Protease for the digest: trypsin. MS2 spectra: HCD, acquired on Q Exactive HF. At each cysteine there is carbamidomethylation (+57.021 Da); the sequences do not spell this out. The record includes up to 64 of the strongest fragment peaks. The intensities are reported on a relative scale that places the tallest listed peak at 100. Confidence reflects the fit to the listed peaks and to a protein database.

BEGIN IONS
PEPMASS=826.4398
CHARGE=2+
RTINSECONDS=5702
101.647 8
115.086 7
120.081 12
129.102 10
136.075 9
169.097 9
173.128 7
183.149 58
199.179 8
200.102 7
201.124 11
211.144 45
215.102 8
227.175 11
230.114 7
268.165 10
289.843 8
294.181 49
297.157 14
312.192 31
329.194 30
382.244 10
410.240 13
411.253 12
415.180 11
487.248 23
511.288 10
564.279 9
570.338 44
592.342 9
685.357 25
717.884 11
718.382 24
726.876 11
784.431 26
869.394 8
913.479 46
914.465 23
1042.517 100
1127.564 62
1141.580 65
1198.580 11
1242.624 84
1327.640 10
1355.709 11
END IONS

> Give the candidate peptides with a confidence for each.
#1 AGAPLTVEEVDLQGPR, probability 99%

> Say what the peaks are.
329.194 [y3], 570.338 [y5], 685.357 [y6], 784.431 [y7], 913.479 [y8], 1042.517 [y9], 1141.580 [y10], 1242.624 [y11], 1355.709 [y12], 726.876 [y13²⁺], 200.102 [b3], 297.157 [b4], 410.240 [b5], 511.288 [b6], 717.884 [y13-H2O²⁺], 718.382 [y13-NH3²⁺], 592.342 [b7-H2O], 382.244 [a5], 169.097 [internal AP], 173.128 [internal TV-CO], 183.149 [internal PL-CO], 201.124 [internal TV], 211.144 [internal PL], 215.102 [internal VD], 294.181 [internal PLT-H2O], 312.192 [internal PLT]

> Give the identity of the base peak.
m/z 1042.517 is labelled y9, which refers to the last 9 residues (EEVDLQGPR), charge 1+.